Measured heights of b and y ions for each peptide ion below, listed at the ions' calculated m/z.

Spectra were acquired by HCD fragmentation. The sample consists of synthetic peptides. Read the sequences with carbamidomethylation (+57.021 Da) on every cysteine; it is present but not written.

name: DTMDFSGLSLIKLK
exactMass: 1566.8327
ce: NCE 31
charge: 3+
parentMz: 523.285
mz: [147.11, 217.08, 260.20, 307.73, 348.12, 351.25, 388.29, 407.79, 436.30, 463.15, 479.82, 501.38, 553.35, 610.87, 614.46, 676.39, 701.49, 814.58, 871.60, 958.63, 1105.70, 1220.72]
rel_int: [0.16, 0.70, 0.27, 0.04, 0.02, 0.15, 0.40, 0.03, 0.11, 0.07, 0.41, 0.40, 0.69, 1.00, 0.27, 0.87, 0.87, 0.16, 0.54, 0.64, 0.19, 0.10]
ann: ["y1", "b2", "y2", "y5++", "b3", "y6++", "y3", "y7++", "y8++", "b4", "y9++", "y4", "y10++", "y11++", "y5", "y12++", "y6", "y7", "y8", "y9", "y10", "y11"]

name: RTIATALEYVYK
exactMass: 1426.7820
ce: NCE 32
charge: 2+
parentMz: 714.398
mz: [147.11, 258.16, 307.68, 310.18, 364.23, 409.24, 428.75, 442.28, 510.28, 543.32, 559.81, 572.31, 614.36, 701.35, 727.45, 814.43, 856.49, 986.52, 1019.55, 1057.56, 1118.62, 1281.68]
rel_int: [0.32, 0.01, 0.03, 0.84, 0.09, 0.14, 0.17, 0.02, 0.07, 0.04, 0.02, 0.14, 0.20, 0.04, 0.21, 0.02, 1.00, 0.01, 0.68, 0.01, 0.57, 0.13]
ann: ["y1", "b2", "b6++", "y2", "b7++", "y3", "b8++", "b4", "b9++", "b5", "b10++", "y4", "b6", "y5", "b7", "y6", "b8", "y8", "b9", "y9", "b10", "b11"]

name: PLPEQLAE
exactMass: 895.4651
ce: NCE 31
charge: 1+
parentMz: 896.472
mz: [211.14, 219.10, 437.24, 460.24, 565.30, 678.38, 686.34, 749.42, 799.42]
rel_int: [0.22, 0.09, 0.13, 0.19, 0.25, 0.28, 1.00, 0.15, 0.08]
ann: ["b2", "y2", "b4", "y4", "b5", "b6", "y6", "b7", "y7"]

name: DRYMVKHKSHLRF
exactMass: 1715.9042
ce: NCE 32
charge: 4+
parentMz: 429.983
mz: [166.09, 272.14, 286.67, 308.84, 322.19, 330.18, 351.54, 384.56, 394.23, 428.22, 435.20, 435.27, 462.76, 526.81, 529.78, 566.24, 572.33, 576.34, 659.36, 665.31, 787.46, 793.40, 924.52]
rel_int: [0.32, 0.20, 0.15, 0.23, 0.11, 0.10, 0.05, 0.05, 0.22, 0.08, 0.48, 0.35, 1.00, 0.28, 0.13, 0.58, 0.25, 0.08, 0.57, 0.28, 0.31, 0.12, 0.09]
ann: ["y1", "b2", "y4++", "y7+++", "y2", "y5++", "y8+++", "y9+++", "y6++", "b10+++", "b3", "y3", "y7++", "y8++", "b8++", "b4", "y4", "y9++", "y5", "b5", "y6", "b6", "y7"]

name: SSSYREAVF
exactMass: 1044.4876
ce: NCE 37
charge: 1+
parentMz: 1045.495
mz: [175.07, 262.10, 265.15, 425.17, 581.27, 621.34, 710.31, 781.35, 784.40, 871.43, 880.42]
rel_int: [0.25, 0.48, 0.09, 0.09, 1.00, 0.23, 0.61, 0.55, 0.16, 0.11, 0.61]
ann: ["b2", "b3", "y2", "b4", "b5", "y5", "b6", "b7", "y6", "y7", "b8"]

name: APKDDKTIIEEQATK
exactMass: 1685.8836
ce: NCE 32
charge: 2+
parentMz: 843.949
mz: [147.11, 169.10, 248.16, 297.19, 319.20, 412.22, 447.26, 527.25, 576.30, 655.34, 684.85, 705.34, 720.37, 759.90, 808.43, 818.43, 931.51, 1032.56, 1111.60, 1160.65, 1275.68, 1390.71, 1518.80]
rel_int: [0.40, 0.60, 0.20, 0.40, 0.40, 0.40, 0.20, 0.40, 0.40, 0.20, 0.40, 0.40, 0.20, 0.60, 1.00, 0.80, 0.60, 0.60, 0.40, 0.40, 0.40, 0.40, 0.20]
ann: ["y1", "b2", "y2", "b3", "y3", "b4", "y4", "b5", "y5", "b6", "b12++", "y6", "b13++", "y13++", "y14++", "y7", "y8", "y9", "b10", "y10", "y11", "y12", "y13"]

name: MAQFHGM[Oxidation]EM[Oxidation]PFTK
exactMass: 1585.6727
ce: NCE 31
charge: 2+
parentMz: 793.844
mz: [147.11, 203.08, 248.16, 331.14, 395.23, 474.69, 478.21, 492.28, 548.21, 555.24, 615.27, 628.78, 639.32, 672.29, 728.32, 768.36, 819.33, 948.37, 972.42, 1095.41, 1109.48, 1256.54]
rel_int: [0.36, 0.22, 0.65, 1.00, 0.09, 0.05, 0.22, 0.97, 0.22, 0.26, 0.49, 0.20, 0.16, 0.16, 0.18, 0.08, 0.09, 0.38, 0.45, 0.45, 0.30, 0.16]
ann: ["y1", "b2", "y2", "b3", "y3", "b8++", "b4", "y4", "b9++", "y9++", "b5", "y10++", "y5", "b6", "y12++", "y6", "b7", "b8", "y8", "b9", "y9", "y10"]

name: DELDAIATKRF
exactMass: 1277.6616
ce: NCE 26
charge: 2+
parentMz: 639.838
mz: [245.08, 322.19, 358.16, 403.75, 450.28, 461.26, 473.19, 517.80, 544.22, 551.33, 557.30, 582.32, 622.37, 657.31, 728.35, 735.45, 806.49, 921.52, 1034.60]
rel_int: [0.71, 0.11, 0.17, 0.17, 0.07, 0.21, 0.30, 0.70, 0.43, 0.25, 0.28, 0.36, 1.00, 0.17, 0.06, 0.57, 0.59, 0.80, 0.24]
ann: ["b2", "y2", "b3", "y7++", "y3", "y8++", "b4", "y9++", "b5", "y4", "b10++", "y10++", "y5", "b6", "b7", "y6", "y7", "y8", "y9"]

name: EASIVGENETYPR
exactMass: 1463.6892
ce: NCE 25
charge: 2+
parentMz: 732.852
mz: [175.12, 201.09, 272.17, 288.12, 401.20, 435.24, 500.27, 532.75, 536.28, 557.29, 589.30, 632.81, 665.33, 668.33, 779.37, 908.41, 929.42, 965.43, 1030.47, 1064.50, 1177.58, 1193.53, 1264.62]
rel_int: [0.01, 0.04, 0.22, 0.13, 0.15, 0.08, 0.11, 0.09, 0.06, 0.01, 0.04, 0.05, 0.04, 0.02, 0.13, 0.10, 0.01, 1.00, 0.01, 0.52, 0.05, 0.01, 0.05]
ann: ["y1", "b2", "y2", "b3", "b4", "y3", "b5", "y9++", "y4", "b6", "y10++", "y11++", "y5", "y12++", "y6", "y7", "b9", "y8", "b10", "y9", "y10", "b11", "y11"]